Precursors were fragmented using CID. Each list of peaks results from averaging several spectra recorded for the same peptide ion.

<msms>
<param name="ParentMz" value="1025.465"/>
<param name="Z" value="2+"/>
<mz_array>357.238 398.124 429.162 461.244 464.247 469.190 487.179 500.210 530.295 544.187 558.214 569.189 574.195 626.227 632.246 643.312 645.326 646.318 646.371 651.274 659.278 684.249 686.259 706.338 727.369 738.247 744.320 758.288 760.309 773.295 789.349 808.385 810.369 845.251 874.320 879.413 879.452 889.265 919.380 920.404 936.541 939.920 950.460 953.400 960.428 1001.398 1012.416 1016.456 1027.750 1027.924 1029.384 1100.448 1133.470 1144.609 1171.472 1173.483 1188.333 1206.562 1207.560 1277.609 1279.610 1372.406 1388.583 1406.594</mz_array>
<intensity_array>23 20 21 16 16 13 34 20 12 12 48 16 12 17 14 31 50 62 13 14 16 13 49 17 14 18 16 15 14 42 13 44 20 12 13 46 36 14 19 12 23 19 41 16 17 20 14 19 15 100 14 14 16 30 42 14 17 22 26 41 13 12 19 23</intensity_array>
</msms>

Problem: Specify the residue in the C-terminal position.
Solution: Arginine, symbol R.

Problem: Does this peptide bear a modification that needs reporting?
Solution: Yes, this peptide carries deamidation on N17.

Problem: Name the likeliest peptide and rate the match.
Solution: GDANEAGASAANAAAYN[Deamidated]GNLAR 98%

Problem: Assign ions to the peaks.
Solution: 487.179 b5 | 530.295 y5 | 558.214 b6 | 645.326 y6 | 686.259 b8 | 773.295 b9 | 808.385 y7 | 879.413 y8 | 950.460 y9 | 1012.416 b12-NH3 | 1016.456 prec-H2O++ | 1029.384 b12 | 1100.448 b13 | 1171.472 b14 | 1206.562 y12 | 1207.560 y12 isotope | 1277.609 y13 | 1388.583 b16-NH3

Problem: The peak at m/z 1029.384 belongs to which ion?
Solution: What appears at m/z 1029.384 is b12, namely the first 12 residues (GDANEAGASAAN), charge 1+.

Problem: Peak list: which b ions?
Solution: b5, b6, b8, b9, b12, b13 and b14.